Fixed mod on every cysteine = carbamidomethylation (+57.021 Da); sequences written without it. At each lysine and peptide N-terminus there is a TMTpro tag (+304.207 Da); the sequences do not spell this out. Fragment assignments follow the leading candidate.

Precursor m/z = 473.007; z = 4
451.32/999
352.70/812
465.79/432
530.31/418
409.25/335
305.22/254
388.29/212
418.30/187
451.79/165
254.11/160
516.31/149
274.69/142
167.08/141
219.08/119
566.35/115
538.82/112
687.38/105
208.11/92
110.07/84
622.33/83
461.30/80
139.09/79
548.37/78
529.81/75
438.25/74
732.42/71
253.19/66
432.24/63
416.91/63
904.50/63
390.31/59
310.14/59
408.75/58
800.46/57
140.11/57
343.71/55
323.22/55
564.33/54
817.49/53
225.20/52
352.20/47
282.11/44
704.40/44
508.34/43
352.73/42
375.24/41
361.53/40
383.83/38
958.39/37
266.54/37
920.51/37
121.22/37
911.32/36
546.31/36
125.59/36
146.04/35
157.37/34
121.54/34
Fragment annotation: 274.69 (y2++), 305.22 (tag ion), 352.70 (b4++), 409.25 (b5++), 451.32 (y1), 465.79 (b6++), 530.31 (b7++), 548.37 (y2), 622.33 (b9-H3PO4++), 687.38 (b4-NH3), 704.40 (b4), 732.42 (y4-H3PO4), 800.46 (b5-NH3), 817.49 (b5)
Proposed peptides:
1. RAGDLLEDS(ph)PK | 99%
Formula: C66[13C]14H136N17[15N]4O28P; Monoisotopic mass: 1887.9952 Da; Intensity explained: 55%; Bonds covered: 6 of 10; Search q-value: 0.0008; Protein match: Hepatoma-derived growth factor (HDGF, P51858)

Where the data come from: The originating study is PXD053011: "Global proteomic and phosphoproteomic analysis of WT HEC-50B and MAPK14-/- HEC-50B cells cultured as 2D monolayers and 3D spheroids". Organism of origin: Homo sapiens. Experimental condition: strain: HEC-50B; material: cells; time: 12 days culture; extract: phosphopeptides (Fe-NTA enrichment); mixed conditions: wild type and MAPK14 knockout, 2D monolayer and 3D spheroid; fraction: 1. Digest: trypsin. Acquired on Orbitrap Exploris 480 with HCD.